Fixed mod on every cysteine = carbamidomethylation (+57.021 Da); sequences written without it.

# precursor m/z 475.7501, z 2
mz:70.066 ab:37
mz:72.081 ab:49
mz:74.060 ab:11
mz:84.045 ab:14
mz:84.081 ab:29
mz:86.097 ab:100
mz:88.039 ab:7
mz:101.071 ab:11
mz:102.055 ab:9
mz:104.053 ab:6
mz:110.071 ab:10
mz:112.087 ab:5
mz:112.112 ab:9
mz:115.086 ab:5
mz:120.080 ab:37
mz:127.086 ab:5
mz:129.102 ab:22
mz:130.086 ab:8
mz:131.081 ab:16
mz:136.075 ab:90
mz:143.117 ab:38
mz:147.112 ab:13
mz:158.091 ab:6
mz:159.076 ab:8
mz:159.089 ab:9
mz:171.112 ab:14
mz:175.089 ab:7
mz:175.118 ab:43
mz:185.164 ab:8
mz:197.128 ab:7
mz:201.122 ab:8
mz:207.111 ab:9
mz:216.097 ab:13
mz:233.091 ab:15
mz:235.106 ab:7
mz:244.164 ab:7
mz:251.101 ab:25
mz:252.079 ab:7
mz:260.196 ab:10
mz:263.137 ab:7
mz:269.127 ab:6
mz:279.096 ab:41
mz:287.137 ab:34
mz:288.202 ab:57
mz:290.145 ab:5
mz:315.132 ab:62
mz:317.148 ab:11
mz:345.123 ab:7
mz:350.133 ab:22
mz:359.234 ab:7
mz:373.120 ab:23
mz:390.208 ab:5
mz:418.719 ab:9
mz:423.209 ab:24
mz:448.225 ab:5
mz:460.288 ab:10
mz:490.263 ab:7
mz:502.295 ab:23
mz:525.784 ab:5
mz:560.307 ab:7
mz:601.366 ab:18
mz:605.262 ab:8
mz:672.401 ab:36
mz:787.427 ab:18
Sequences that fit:
- YDAVVDLR: confident, 99%
Elemental formula: C42H67N11O14 | Monoisotopic mass: 949.4869 Da | Bond coverage: 6 of 7 | Neutral mass: 949.486 Da
Fragment ions:
ion	m/z
imm(L/I)	86.097
imm(Y)	136.075
y2+	288.202
imm(V)	72.081
y1+	175.118
b2+	279.096
AV-CO internal	143.117
y6+	672.401
a2+	251.101
y4+	502.295
b3+	350.133
y5+	601.366
y7+	787.427
AV internal	171.112
imm(D)	88.039
y1-NH3+	158.091
imm(R-NH3)	112.087

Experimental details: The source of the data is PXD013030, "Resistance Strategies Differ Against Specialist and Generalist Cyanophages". Sample details: organism: Synechococcus; treatment: cyanophage infection. Protein cleavage by trypsin. Note that the data were acquired on Q Exactive with HCD fragmentation.